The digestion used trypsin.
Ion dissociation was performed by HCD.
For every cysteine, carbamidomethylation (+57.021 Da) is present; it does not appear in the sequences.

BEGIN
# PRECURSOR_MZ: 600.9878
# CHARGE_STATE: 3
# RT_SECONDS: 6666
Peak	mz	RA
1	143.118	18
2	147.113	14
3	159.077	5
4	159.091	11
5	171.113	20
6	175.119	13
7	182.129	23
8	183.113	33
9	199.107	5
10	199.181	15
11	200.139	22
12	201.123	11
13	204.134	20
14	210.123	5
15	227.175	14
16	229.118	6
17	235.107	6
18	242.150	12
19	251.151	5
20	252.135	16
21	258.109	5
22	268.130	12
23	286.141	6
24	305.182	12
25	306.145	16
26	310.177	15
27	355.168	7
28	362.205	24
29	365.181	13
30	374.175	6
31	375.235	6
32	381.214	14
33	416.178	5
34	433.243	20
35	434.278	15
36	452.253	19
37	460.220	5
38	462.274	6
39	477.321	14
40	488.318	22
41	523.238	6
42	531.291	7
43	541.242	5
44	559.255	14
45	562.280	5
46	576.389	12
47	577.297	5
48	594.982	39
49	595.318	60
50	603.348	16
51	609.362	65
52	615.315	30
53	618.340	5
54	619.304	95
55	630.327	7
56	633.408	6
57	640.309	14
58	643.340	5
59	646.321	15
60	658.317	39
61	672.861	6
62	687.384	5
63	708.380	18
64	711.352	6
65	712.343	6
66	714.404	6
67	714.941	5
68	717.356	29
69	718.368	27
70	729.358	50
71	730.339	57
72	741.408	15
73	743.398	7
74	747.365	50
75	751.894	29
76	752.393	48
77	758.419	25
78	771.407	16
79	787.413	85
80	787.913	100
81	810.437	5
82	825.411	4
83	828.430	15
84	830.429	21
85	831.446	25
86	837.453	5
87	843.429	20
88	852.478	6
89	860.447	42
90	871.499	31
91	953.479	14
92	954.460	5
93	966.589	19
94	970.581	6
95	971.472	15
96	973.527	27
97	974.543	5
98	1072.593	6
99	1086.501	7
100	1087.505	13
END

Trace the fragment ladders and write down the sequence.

The precursor is at m/z 600.9878, its charge is 3+, and its neutral mass is 1799.942 Da.

y series from the C-terminal end, starting value H2O + H+ (19.018):
y1 147.113: +128.095 = K
y2 204.134: +57.021 = G
y3 305.182: +101.048 = T
y4 362.205: +57.023 = G
y5 433.243: +71.038 = A
y6 562.280: +129.037 = E
y7 619.304: +57.024 = G
y8 747.365: +128.061 = Q
y9 860.447: +113.082 = L/I
y10 973.527: +113.080 = L/I
y11 1072.593: +99.066 = V
From the final y ion to the whole peptide (MH+): 728.36 = residues left unassigned

b ions, from the N-terminus, starting at a proton (1.007):
b2 171.113: +170.106 = a gap (could be A + V, or G + L/I, in either order)
b(n) 729.358: +558.245 = residues left unassigned
b(n) 828.430: +99.072 = V

So far the sequence reads (170.106 Da)(558.245 Da)VLLQGEAGTGK, with masses in place of the unread parts. I and L are not distinguished.

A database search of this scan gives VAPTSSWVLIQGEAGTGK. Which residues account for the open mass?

- VA: calculated 170.106, observed 170.106
- PTSSW: calculated 558.244, observed 558.245
The peptide's calculated mass is 1799.942 Da.

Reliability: near certain, 99%
Assigned peaks: a2 143.118 | y1 147.113 | imm(W) 159.091 | b2 171.113 | y2 204.134 | internal GEA 258.109 | internal PTS-H2O 268.130 | internal PTS 286.141 | y3 305.182 | y4 362.205 | y8-H2O 2+ 365.181 | y5 433.243 | internal SSWV 460.220 | internal PTSSW 559.255 | y6 562.280 | precursor-H2O 3+ 594.982 | precursor-NH3 3+ 595.318 | y7 619.304 | internal PTSSWV 658.317 | b7-H2O 711.352 | b7 729.358 | y8-NH3 730.339 | y8 747.365 | b8 828.430 | y9-NH3 843.429 | y9 860.447 | y10 973.527 | y11 1072.593